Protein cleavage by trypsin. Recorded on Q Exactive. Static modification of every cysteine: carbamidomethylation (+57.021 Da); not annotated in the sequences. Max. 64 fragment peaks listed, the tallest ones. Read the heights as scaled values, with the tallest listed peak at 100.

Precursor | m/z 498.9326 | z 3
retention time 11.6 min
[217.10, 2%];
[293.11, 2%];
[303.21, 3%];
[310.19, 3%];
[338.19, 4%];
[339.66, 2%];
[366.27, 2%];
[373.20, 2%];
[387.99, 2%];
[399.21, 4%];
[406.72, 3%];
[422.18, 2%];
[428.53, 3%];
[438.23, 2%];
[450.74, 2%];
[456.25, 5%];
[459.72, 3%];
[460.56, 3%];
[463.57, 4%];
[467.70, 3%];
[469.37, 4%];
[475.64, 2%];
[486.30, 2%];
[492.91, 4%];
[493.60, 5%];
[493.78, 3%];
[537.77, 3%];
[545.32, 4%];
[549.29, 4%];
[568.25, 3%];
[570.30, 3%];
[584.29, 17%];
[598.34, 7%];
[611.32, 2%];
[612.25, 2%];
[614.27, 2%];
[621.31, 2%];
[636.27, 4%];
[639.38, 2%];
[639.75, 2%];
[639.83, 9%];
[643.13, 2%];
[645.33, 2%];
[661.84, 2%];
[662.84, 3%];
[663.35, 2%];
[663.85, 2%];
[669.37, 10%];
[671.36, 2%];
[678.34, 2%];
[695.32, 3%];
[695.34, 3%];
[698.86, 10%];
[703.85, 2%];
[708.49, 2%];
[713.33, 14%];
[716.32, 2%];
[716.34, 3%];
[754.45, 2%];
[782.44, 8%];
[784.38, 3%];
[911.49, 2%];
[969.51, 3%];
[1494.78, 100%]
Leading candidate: VAGRVDALEGQHSR (confidence 0.90)
Modifications: none
Calculated monoisotopic mass: 1493.7699 Da
Error: +4.1 ppm
Matched intensity: 53%
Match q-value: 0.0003
Species: Chlamydomonas reinhardtii
Measured neutral mass: 1493.776 Da
Assigned peaks:
1494.78 precursor
584.29 y5
713.33 y6
669.37 b7
782.44 b8
598.34 b6
456.25 b9++
399.21 y3
695.32 y6-H2O
662.84 y12++
754.45 a8
911.49 b9